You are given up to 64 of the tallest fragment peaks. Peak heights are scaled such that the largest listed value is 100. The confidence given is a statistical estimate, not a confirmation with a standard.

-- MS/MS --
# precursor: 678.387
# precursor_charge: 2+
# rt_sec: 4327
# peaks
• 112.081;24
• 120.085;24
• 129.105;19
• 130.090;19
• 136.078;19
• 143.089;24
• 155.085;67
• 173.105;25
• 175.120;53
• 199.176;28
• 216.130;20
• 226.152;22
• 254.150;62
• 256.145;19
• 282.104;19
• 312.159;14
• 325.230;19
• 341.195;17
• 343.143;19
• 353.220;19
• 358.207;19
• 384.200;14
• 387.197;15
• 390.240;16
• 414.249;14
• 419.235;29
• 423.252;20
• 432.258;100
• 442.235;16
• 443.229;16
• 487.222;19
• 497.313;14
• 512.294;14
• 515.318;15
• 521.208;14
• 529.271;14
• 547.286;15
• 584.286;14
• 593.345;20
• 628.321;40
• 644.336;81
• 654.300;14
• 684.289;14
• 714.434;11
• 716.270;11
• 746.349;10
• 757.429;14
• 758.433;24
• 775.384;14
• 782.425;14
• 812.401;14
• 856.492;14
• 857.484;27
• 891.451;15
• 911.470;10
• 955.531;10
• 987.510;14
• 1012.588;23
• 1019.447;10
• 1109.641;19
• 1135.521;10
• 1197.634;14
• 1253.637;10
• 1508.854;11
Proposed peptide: VFPGVVIPDSGIR
Chance of being right: 0.99
Modified residues: none
Formula: C63H102N16O17
Calculated monoisotopic mass: 1354.7609 Da
Intensity explained: 31%
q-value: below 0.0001
From protein: Nucleoside-diphosphate-sugar pyrophosphorylases involved in lipopolysaccharide biosynthesis/translation initiation factor eIF2B subunits (Cgl0742, Q8NSD4)
Position in protein: 331-343
Protein's organism: Corynebacterium glutamicum
Labelled peaks:
mz,ion
175.120,y(1)
254.150,internal PGV
353.220,internal PGVV
414.249,y(4)-H2O
432.258,y(4)
529.271,y(5)-H2O
547.286,y(5)
644.336,y(6)
757.429,y(7)
856.492,y(8)
1012.588,y(10)
1109.641,y(11)

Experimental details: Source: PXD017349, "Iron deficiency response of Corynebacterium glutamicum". Sample source (organism): Corynebacterium glutamicum ATCC 13032. Conditions of this sample: strain: ATCC 13032; genotype: wild type; material: cells; medium: glucose minimal medium; time: late exponential phase; treatment: regular iron; dose: 36 µM iron. Digestion was done with trypsin. Acquisition instrument: TripleTOF 6600.